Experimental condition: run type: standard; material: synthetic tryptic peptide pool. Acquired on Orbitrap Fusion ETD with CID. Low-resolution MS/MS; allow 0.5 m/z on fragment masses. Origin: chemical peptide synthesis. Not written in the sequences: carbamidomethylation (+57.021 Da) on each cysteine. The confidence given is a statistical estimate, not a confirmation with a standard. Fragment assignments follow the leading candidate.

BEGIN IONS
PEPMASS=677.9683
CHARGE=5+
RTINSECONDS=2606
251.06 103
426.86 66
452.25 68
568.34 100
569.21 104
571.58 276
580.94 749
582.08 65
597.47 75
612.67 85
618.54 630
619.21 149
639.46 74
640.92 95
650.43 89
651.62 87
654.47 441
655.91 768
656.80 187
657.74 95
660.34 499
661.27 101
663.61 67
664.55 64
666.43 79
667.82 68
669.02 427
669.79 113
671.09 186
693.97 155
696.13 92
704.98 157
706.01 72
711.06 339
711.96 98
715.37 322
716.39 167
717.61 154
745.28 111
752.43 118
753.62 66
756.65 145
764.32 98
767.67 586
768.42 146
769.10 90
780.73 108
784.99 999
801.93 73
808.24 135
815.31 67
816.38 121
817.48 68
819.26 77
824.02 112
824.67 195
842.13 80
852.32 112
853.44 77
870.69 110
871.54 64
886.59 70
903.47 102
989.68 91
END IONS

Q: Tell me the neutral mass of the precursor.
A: From (m/z − 1.00728) × 5 we get 3384.805 Da.

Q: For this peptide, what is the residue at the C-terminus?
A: Arginine, symbol R.

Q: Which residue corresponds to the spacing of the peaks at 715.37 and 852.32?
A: A residue mass of 137.06, that of histidine (H), matches the observed gap of 136.95.

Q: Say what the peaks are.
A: 715.37 [y6], 852.32 [y7], 426.86 [y7^2], 568.34 [y10^2], 654.47 [y12^2], 711.06 [y13^2], 767.67 [y14^2], 824.02 [y15^2], 989.68 [y18^2], 660.34 [y18^3], 251.06 [b2], 903.47 [b7], 452.25 [b7^2], 704.98 [b11^2], 870.69 [b14^2], 580.94 [b14^3], 693.97 [b17^3], 618.54 [y5 or b15^3], 716.39 [y6 13C], 853.44 [y7 13C]

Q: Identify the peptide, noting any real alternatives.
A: LHLQNCHYQTIPPHILLATGLIHPSVAWR (confidence 99%)

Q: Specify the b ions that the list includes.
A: b2, b7, b11, b14 and b17.

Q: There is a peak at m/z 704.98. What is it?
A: Peak m/z 704.98 -> b11^2: the first 11 residues (LHLQNCHYQTI), charge 2+.